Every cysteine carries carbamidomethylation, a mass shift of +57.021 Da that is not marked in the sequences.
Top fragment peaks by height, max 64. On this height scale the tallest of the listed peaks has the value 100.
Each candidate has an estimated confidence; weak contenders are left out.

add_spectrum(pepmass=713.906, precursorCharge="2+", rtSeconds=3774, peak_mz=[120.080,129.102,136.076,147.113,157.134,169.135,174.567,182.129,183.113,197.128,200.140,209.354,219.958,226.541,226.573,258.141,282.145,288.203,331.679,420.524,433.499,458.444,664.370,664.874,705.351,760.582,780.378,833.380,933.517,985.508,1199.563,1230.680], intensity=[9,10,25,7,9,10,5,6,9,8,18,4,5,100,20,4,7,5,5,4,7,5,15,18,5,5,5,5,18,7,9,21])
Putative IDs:
#1 VPPSLPSGQYLIR, probable, 90%
Mods: none
Molecular formula: C66H107N17O18
Explained intensity: 33%
Backbone bonds with an ion: 4 of 12
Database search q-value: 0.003
Precursor neutral mass: 1425.797 Da
Stretches of unproven order: P3-L5, P6-L11, I12-R13
Fragment annotation: y2 +IR = 288.203 | y8 = 933.517 | y11 +PSL = 1230.680 | y12++ +P = 664.370 | b2 +VP = 197.128 | a2 = 169.135 | int. PPS = 282.145 | Y immonium = 136.076 | y12++ isotope = 664.874

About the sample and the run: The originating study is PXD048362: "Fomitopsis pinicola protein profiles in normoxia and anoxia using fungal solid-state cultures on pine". Origin (species): Fomitopsis pinicola. Protease: trypsin. Measured on Orbitrap Exploris 480.